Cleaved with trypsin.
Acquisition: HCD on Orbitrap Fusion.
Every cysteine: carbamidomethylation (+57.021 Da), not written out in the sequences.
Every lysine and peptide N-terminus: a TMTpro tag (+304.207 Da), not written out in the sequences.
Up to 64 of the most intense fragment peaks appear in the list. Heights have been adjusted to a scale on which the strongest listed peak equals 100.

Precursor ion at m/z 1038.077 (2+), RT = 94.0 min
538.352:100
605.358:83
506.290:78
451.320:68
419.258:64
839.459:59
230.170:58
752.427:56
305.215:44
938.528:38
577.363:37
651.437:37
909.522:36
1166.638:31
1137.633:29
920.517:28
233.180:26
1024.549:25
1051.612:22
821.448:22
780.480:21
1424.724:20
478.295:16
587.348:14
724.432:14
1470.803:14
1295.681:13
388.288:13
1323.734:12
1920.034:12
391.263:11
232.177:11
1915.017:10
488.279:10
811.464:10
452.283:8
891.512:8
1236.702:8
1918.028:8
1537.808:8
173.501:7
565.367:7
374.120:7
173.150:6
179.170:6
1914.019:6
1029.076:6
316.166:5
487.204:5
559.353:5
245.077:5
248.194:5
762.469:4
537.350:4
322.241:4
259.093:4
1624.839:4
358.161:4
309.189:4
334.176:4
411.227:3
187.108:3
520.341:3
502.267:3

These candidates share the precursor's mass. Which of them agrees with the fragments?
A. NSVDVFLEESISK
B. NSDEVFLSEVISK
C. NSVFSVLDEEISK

Choice C (NSVFSVLDEEISK). Matched fragment ions of the b and y series: 10 for A, 8 for B and 22 for C.

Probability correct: 99%
Peak annotations: y1 = 451.320; y2 = 538.352; y3 = 651.437; y4 = 780.480; y5 = 909.522; y6 = 1024.549; y7 = 1137.633; y8 = 1236.702; y9 = 1323.734; y10 = 1470.803; b1 = 419.258; b2 = 506.290; b3 = 605.358; b4 = 752.427; b5 = 839.459; b6 = 938.528; b7 = 1051.612; b8 = 1166.638; b9 = 1295.681; b10 = 1424.724; b11 = 1537.808; b12 = 1624.839; y2-H2O = 520.341; y4-H2O = 762.469; y5-H2O = 891.512; b2-H2O = 488.279; b3-H2O = 587.348; b5-H2O = 821.448; b6-H2O = 920.517; a1 = 391.263; a2 = 478.295; a3 = 577.363; a4 = 724.432; a5 = 811.464; p-H2O^2 = 1029.076; int SV = 187.108; int DE = 245.077; int EE = 259.093; int SVF-H2O = 316.166; int SVF = 334.176; int LDE = 358.161; int DEE = 374.120; int LDEE = 487.204; intact tag = 305.215